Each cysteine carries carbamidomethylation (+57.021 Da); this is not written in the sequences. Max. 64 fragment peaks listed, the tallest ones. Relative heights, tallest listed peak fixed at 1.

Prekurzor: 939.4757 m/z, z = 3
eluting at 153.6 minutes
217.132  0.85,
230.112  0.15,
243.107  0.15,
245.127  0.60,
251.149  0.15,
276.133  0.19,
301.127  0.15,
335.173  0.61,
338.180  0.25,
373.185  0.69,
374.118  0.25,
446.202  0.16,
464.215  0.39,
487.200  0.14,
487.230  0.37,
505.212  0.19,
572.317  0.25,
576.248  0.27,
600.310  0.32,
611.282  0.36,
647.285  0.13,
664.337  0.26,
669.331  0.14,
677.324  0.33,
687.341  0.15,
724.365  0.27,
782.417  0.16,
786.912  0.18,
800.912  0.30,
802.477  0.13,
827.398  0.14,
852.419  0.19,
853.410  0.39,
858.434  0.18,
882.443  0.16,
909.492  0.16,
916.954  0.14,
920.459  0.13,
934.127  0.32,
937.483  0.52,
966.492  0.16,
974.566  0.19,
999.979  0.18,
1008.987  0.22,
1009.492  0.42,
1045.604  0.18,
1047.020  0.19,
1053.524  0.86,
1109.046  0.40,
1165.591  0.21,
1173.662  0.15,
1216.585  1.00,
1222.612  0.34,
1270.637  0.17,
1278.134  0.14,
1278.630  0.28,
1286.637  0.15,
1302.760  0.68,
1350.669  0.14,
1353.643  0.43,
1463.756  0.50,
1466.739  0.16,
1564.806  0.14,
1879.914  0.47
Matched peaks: 335.173 is y3 +GMK | 464.215 is y4 +E | 611.282 is y5 +F | 724.365 is y6 +L | 853.410 is y7 +E | 966.492 is y8 +I | 1053.524 is y9 +S | 1216.585 is y10 +Y | 1353.643 is y11 +H | 677.324 is y11^2+ | 1466.739 is y12 +L | 1879.914 is y17 | 1008.987 is y18^2+ +H | 1109.046 is y20^2+ +SL | 1165.591 is y21^2+ +L | 1222.612 is y22^2+ +N | 1286.637 is y23^2+ +Q | 245.127 is b2 +PF | 373.185 is b3 +Q | 487.230 is b4 +N | 600.310 is b5 +L | 687.341 is b6 +S | 937.483 is b8 +LH | 1350.669 is b13 | 1463.756 is b14 +L | 800.912 is b15^2+ +H | 882.443 is b16^2+ +Y | 1047.020 is b19^2+ +SIE | 446.202 is y4-H2O | 999.979 is y18-H2O^2+ | 1278.134 is y23-NH3^2+ | 669.331 is b6-H2O | 782.417 is b7-H2O | 920.459 is b8-NH3 | 916.954 is b17-H2O^2+ | 217.132 is a2 | 572.317 is a5 | 909.492 is a8 | 243.107 is internal QN | 251.149 is internal LH | 276.133 is internal FQ | 301.127 is internal HY | 338.180 is internal SLH | 1009.492 is y18^2+ iso1 | 1278.630 is y23-NH3^2+ iso1
Candidate sequences:
#1 PFQNLSLHPASSALHYSIELFEGMK (0.90)
Calculated mass: 2815.4003 Da; Intensity explained: 78%; Precursor neutral mass: 2815.405 Da; Order not fixed by the main ion series: P1-F2, P9-A13, G23-K25

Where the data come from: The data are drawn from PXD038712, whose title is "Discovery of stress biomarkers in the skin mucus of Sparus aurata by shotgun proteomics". Organism(s): Sparus aurata. Proteolysis was carried out with trypsin. Source instrument: Q Exactive.